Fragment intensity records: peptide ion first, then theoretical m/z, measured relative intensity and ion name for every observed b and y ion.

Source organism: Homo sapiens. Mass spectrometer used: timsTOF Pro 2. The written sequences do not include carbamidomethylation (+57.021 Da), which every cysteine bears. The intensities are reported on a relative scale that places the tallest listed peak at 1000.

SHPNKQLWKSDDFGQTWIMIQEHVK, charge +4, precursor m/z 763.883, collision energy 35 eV
[
[383.240,791] = y3
[512.283,1000] = y4
[564.289,151] = b5
[640.341,407] = y5
[692.347,302] = b6
[753.425,267] = y6
[792.384,535] = b13^2
[805.432,616] = b7
[820.894,116] = b14^2
[884.466,837] = y7
[935.448,802] = b16^2
[997.550,709] = y8
[1085.029,651] = b18^2
[1183.629,140] = y9
[1207.092,640] = b20^2
[1284.677,744] = y10
]

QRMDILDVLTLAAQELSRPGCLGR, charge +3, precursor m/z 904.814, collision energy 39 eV
[
[345.224,1000] = y3
[531.234,688] = b4
[659.329,680] = y6
[814.930,560] = y15^2
[815.430,504] = y7
[872.429,176] = b7
[905.990,200] = b16^2
[921.007,424] = y17^2
[1091.604,656] = y20^2
]

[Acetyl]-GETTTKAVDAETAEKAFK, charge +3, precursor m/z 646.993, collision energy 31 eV
[
[294.181,211] = y2
[330.664,467] = b6^2
[365.218,322] = y3
[397.724,368] = y7^2
[415.716,244] = b8^2
[473.230,343] = b9^2
[493.313,517] = y4
[497.764,248] = y9^2
[555.277,430] = y10^2
[573.270,364] = b11^2
[604.812,492] = y11^2
[622.356,645] = y5
[623.794,236] = b12^2
[640.330,322] = y12^2
[660.320,264] = b6
[693.393,901] = y6
[704.378,41] = y13^2
[731.357,240] = b7
[794.441,1000] = y7
[805.425,37] = y15^2
[823.399,384] = b16^2
[830.425,273] = b8
[896.934,256] = b17^2
[923.483,475] = y8
[945.452,289] = b9
[994.520,223] = y9
[1016.490,252] = b10
[1109.547,331] = y10
[1145.532,211] = b11
[1208.616,178] = y11
]

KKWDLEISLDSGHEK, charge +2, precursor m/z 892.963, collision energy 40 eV
[
[257.197,571] = b2
[413.214,435] = y3
[443.277,267] = b3
[470.236,391] = y4
[557.268,1000] = y5
[558.303,546] = b4
[671.388,360] = b5
[672.295,342] = y6
[785.379,354] = y7
[800.430,335] = b6
[872.411,596] = y8
[913.514,137] = b7
[985.495,385] = y9
[1000.546,255] = b8
[1113.630,286] = b9
[1114.537,360] = y10
[1227.622,267] = y11
[1228.657,453] = b10
[1342.649,280] = y12
[1372.711,118] = b12
[1528.728,217] = y13
]

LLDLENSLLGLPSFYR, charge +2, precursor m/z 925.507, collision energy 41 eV
[
[338.182,135] = y2
[342.202,251] = b3
[455.286,190] = b4
[485.251,82] = y3
[572.283,156] = y4
[584.329,143] = b5
[669.336,1000] = y5
[698.372,161] = b6
[782.420,267] = y6
[785.404,175] = b7
[839.441,466] = y7
[898.488,169] = b8
[952.525,328] = y8
[1011.572,159] = b9
[1065.609,302] = y9
[1068.594,114] = b10
[1152.641,180] = y10
[1181.678,283] = b11
[1266.684,124] = y11
[1395.727,108] = y12
[1508.811,111] = y13
[1623.838,24] = y14
]

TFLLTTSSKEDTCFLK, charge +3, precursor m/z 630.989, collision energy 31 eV
[
[249.123,205] = b2
[362.207,223] = b3
[475.292,591] = b4
[607.790,468] = y10^2
[658.314,500] = y11^2
[668.344,182] = y5
[708.837,618] = y12^2
[765.379,364] = y13^2
[783.371,55] = y6
[821.921,1000] = y14^2
[895.456,450] = y15^2
[912.413,250] = y7
[1040.508,91] = y8
[1127.540,273] = y9
[1214.572,95] = y10
[1324.663,464] = b12
]

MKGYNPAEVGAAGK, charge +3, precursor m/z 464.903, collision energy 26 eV
[
[275.171,207] = y3
[297.639,114] = b5^2
[316.174,447] = y7^2
[346.165,276] = b6^2
[346.208,195] = y4
[381.684,305] = b7^2
[400.219,211] = y9^2
[403.230,732] = y5
[446.205,354] = b8^2
[480.228,37] = b4
[502.298,256] = y6
[594.270,1000] = b5
[595.287,37] = b12^2
[631.330,179] = y13^2
[631.341,471] = y7
[691.323,81] = b6
[702.378,199] = y8
[762.360,366] = b7
[799.431,289] = y9
[891.403,256] = b8
[1133.559,195] = y12
]

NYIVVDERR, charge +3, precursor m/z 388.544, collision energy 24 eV
[
[230.635,573] = y3^2
[331.220,330] = y2
[337.683,508] = y5^2
[387.217,676] = y6^2
[443.759,465] = y7^2
[460.263,373] = y3
[575.290,119] = y4
[674.358,1000] = y5
[773.426,249] = y6
]

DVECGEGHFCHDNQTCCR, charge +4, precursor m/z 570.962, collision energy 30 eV
[
[335.150,274] = y2
[495.180,177] = y3
[545.711,536] = y8^2
[596.213,562] = b10^2
[596.228,1000] = y4
[625.727,412] = y9^2
[690.240,811] = b6
[699.261,451] = y10^2
[724.286,732] = y5
[767.790,405] = y11^2
[779.278,575] = b13^2
[796.301,595] = y12^2
[838.329,974] = y6
[860.822,399] = y13^2
[889.333,320] = y14^2
[893.831,65] = b15^2
[953.356,699] = y7
[969.348,294] = y15^2
[1031.389,131] = b9
[1090.415,137] = y8
[1250.446,190] = y9
[1397.514,327] = y10
]

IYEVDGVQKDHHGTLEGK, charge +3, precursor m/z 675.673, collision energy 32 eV
[
[277.155,442] = b2
[333.177,223] = y3
[371.198,365] = y7^2
[406.197,249] = b3
[439.728,416] = y8^2
[446.261,322] = y4
[497.241,391] = y9^2
[547.309,275] = y5
[561.289,382] = y10^2
[574.285,373] = b10^2
[604.330,378] = y6
[620.293,386] = b5
[625.318,434] = y11^2
[642.815,215] = b11^2
[677.314,116] = b6
[703.363,669] = y13^2
[711.344,309] = b12^2
[741.389,352] = y7
[760.876,494] = y14^2
[776.383,47] = b7
[810.410,468] = y15^2
[874.932,1000] = y16^2
[878.448,116] = y8
[904.441,167] = b8
[911.442,296] = b16^2
[939.953,271] = b17^2
[956.463,725] = y17^2
[993.475,206] = y9
[1121.570,94] = y10
[1147.563,163] = b10
[1249.628,47] = y11
[1284.622,227] = b11
]

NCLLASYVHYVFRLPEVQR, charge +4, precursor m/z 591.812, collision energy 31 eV
[
[275.081,379] = b2
[303.178,265] = y2
[388.165,301] = b3
[402.246,233] = y3
[522.801,388] = y8^2
[531.289,205] = y4
[572.286,297] = b5
[572.335,562] = y9^2
[628.341,361] = y5
[653.867,680] = y10^2
[722.396,1000] = y11^2
[741.425,457] = y6
[771.931,667] = y12^2
[853.462,438] = y13^2
[896.978,489] = y14^2
[932.497,667] = y15^2
[989.039,306] = y16^2
[1045.581,105] = y17^2
[1143.663,297] = y9
]

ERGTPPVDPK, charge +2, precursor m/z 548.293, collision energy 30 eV
[
[244.166,638] = y2
[286.151,219] = b2
[359.193,166] = y3
[444.220,30] = b4
[458.261,223] = y4
[652.366,173] = y6
[737.394,226] = b7
[810.436,133] = y8
[852.421,1000] = b8
]